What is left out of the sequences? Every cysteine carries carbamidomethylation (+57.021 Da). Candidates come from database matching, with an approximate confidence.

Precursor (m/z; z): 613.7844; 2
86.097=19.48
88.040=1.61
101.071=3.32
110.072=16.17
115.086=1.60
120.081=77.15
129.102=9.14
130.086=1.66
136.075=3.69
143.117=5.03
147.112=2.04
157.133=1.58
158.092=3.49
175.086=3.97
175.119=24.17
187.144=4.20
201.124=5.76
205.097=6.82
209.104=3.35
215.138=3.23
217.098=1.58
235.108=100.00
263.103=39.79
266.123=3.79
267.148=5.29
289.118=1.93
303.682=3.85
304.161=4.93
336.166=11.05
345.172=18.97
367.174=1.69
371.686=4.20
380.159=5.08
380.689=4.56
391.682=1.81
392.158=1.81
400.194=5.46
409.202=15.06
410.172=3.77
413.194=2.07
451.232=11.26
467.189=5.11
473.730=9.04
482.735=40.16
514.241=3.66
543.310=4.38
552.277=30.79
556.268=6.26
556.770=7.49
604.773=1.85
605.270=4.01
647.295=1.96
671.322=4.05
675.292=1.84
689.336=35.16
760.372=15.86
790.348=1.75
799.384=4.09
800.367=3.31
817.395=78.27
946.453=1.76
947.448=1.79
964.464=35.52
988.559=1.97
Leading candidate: DFFGAHTFER [99%]
PTMs: none
Formula: C57H75N15O16
Matched intensity: 87%
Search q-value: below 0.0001
Peaks accounted for:
- a2, 235.108
- y7, 817.395
- immonium F, 120.081
- y8(2+), 482.735
- b2, 263.103
- y8, 964.464
- y5, 689.336
- y4, 552.277
- y1, 175.119
- y5(2+), 345.172
- immonium H, 110.072
- y6, 760.372
- y7(2+), 409.202
- y3, 451.232
- y5-18(2+), 336.166
- y8-18(2+), 473.730
- y9(2+) isotope, 556.770
- int(FG), 205.097
- y9(2+), 556.268
- y7-18(2+), 400.194
- b4, 467.189
- y2, 304.161
- y6(2+), 380.689
- y6-18(2+), 371.686
- y7-18, 799.384
- y5-18, 671.322
- precursor-17(2+), 605.270
- int(GAH), 266.123
- b3, 410.172
- y1-17, 158.092
- int(AH), 209.104
- y7-17, 800.367
- int(FGAH), 413.194
- a6, 647.295
- precursor-18(2+), 604.773
- b6, 675.292
- b3-18, 392.158
- y8-18 isotope, 947.448
- y8-18, 946.453
- int(GAHT), 367.174
- a1, 88.040

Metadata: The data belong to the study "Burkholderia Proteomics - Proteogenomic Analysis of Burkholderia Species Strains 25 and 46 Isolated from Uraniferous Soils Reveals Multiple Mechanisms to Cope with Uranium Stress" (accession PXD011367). The sample is from Burkholderia sp. H5.7(2011). Experimental condition: strain: SRS-46; genome: SAMN08567954; material: cells; treatment: uranyl nitrate; dose: 1000 µM uranium; time: 1 day; medium: 4 M medium with 0.04% yeast extract. enzyme=trypsin. The mass spectrometer used for acquisition was Q Exactive.